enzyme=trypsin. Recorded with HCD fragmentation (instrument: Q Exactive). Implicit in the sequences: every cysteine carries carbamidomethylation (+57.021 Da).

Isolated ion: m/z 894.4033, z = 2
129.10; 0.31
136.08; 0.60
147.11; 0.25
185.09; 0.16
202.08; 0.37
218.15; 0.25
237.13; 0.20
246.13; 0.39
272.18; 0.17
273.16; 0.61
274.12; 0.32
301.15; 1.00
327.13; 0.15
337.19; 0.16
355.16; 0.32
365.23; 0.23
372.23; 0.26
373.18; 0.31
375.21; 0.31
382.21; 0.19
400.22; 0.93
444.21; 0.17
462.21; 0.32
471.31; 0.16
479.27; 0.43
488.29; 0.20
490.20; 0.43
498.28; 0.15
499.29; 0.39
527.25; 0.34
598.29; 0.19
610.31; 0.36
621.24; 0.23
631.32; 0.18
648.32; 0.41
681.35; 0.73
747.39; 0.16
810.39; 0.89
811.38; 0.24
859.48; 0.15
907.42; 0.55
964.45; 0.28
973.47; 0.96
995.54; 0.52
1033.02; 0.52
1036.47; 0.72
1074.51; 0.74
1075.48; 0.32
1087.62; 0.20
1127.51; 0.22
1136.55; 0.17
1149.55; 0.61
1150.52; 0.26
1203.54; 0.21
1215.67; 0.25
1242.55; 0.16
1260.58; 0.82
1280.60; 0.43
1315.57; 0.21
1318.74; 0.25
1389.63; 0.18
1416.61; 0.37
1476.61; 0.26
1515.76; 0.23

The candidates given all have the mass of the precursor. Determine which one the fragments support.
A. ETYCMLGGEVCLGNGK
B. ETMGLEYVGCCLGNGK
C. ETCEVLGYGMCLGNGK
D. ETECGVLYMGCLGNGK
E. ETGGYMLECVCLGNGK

E

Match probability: 99%
Fragment matches:
129.10 → y1-18
136.08 → imm(Y)
147.11 → y1
301.15 → y3-17
488.29 → y5
490.20 → b5-18
621.24 → b6-18
648.32 → y6
747.39 → y7
907.42 → y8
1036.47 → y9
1149.55 → y10
1280.60 → y11